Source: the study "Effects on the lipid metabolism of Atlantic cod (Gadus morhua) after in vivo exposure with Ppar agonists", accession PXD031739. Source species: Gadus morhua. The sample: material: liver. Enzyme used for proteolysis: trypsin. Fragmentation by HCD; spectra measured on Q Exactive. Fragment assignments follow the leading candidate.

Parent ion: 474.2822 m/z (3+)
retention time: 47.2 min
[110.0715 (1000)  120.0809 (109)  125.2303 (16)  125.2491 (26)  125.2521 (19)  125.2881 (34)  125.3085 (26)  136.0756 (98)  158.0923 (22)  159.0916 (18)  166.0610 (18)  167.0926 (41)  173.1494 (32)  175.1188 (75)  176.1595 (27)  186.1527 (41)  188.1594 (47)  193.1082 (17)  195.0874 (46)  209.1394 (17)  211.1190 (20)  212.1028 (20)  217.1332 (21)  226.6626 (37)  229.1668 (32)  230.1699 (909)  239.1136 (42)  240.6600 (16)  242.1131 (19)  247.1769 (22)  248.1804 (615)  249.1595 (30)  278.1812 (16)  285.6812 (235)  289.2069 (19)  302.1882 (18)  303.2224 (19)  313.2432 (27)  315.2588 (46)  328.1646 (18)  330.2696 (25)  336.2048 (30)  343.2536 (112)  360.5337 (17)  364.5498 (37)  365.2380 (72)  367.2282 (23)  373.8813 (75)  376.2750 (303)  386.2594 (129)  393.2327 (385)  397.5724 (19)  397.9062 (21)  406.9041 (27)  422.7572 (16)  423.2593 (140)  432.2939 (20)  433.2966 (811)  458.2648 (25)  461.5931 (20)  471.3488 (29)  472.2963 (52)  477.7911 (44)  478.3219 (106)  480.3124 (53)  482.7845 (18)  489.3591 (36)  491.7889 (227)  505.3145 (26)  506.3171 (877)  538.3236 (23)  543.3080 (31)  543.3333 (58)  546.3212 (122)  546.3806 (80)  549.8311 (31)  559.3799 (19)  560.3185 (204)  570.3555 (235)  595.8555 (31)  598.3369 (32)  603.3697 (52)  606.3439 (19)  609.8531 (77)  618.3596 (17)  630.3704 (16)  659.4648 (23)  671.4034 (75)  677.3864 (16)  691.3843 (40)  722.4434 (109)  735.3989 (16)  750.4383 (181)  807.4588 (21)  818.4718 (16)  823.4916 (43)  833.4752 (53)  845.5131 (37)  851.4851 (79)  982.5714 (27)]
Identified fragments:
  376.2750 y1
  433.2966 y2
  570.3555 y3
  285.6812 y3^2
  671.4034 y4
  336.2048 y4^2
  818.4718 y5
  458.2648 y6^2
  393.2327 b1
  506.3171 b2
  603.3697 b3
  750.4383 b4
  851.4851 b5
  833.4752 b5-H2O
  365.2380 a1
  478.3219 a2
  722.4434 a4
  823.4916 a5
  167.0926 int(HG-CO)
  195.0874 int(HG)
  211.1190 int(TH-CO)
  239.1136 int(TH)
  110.0715 H immonium
  120.0809 F immonium
  136.0756 Y immonium
  230.1699 intact tag
Proposed peptide: [TMT6plex]-YLPFTHGK[TMT6plex] (confidence 0.99)
Modifications: a TMT 6/10/11-plex tag on the N-terminus and a TMT 6/10/11-plex tag on K8
Monoisotopic mass: 1419.8280 Da
Protein: Protein RER1 (rer1, A0A8C4ZLS3)
Residues: 173-180
Protein's organism: Gadus morhua
Neutral mass: 1419.825 Da
Residues the ladder does not order: none